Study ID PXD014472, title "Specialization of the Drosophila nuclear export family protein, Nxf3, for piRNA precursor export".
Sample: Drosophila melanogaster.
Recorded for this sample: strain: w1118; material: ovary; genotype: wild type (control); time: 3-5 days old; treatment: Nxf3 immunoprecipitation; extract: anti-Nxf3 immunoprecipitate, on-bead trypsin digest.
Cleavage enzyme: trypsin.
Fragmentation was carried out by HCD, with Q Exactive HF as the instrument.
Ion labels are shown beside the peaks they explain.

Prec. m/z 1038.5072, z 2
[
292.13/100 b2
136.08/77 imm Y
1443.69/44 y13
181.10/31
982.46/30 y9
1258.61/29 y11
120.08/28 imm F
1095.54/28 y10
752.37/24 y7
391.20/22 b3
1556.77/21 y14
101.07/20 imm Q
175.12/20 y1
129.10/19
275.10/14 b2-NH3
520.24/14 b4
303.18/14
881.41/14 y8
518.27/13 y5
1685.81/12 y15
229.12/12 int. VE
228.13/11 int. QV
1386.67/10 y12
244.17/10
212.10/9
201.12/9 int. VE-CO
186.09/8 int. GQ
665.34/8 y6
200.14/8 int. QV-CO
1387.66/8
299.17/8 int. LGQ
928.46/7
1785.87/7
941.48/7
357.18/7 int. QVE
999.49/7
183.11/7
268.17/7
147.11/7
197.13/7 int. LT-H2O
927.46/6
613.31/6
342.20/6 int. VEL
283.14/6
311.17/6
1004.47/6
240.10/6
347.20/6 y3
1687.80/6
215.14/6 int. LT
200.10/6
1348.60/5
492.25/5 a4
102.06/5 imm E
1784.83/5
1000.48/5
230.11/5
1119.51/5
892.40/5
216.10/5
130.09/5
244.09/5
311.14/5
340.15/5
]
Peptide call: YQVELGQYLTESFGNATR (confidence 0.99)
Formula: C92H138N24O31
Mass error: +1.9 ppm
Share of listed intensity explained: 72%
Bonds covered: 14 of 17
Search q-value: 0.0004